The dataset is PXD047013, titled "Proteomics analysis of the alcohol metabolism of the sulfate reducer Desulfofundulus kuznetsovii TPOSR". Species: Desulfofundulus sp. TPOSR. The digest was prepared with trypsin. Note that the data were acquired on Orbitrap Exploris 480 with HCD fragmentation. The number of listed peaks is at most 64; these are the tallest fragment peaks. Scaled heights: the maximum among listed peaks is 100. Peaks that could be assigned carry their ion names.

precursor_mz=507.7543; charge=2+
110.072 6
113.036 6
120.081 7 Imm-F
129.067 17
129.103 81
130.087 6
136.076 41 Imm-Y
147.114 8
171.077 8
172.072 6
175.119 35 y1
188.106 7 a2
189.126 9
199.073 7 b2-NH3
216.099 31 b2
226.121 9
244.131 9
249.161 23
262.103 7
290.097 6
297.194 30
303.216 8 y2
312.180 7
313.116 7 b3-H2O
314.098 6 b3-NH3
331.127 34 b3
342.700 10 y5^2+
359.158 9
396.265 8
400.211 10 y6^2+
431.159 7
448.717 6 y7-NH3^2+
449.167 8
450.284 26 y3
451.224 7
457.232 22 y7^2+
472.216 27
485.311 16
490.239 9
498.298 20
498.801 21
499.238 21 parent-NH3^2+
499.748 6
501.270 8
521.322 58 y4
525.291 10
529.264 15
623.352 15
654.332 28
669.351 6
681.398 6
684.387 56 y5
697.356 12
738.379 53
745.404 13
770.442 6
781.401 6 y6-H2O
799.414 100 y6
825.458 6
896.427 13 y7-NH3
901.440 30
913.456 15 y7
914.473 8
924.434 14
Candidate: TNDYAFKR [99%]
Mods: none
Elemental formula: C45H67N13O14
Bonds covered: 7 of 7
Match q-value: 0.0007
Measured neutral mass: 1013.494 Da